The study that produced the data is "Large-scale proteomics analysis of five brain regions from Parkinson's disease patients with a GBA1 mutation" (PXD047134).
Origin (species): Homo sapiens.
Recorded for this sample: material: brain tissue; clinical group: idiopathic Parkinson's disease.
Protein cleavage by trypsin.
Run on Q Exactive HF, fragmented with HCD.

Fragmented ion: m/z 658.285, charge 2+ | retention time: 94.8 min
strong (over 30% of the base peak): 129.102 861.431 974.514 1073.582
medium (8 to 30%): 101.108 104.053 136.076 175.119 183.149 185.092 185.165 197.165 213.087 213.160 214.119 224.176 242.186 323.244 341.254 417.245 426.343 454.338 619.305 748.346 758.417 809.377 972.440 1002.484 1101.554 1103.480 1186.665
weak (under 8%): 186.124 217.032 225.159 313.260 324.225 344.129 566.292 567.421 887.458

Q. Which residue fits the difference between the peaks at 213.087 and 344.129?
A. A gap of 131.042 fits methionine (M), residue mass 131.040.

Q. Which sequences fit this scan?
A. DPMYNEYLDR, probability 99%

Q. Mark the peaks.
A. 104.053 (imm(M)), 136.076 (imm(Y)), 175.119 (y1), 185.092 (a2), 213.087 (b2), 344.129 (b3), 566.292 (y4), 809.377 (y6), 972.440 (y7), 1103.480 (y8)
Likely co-fragmented peptide: VNVDEVGGEALGR [z=2] - 214.119 (b2), 758.417 (y8), 887.458 (y9), 1002.484 (y10), 1101.554 (y11)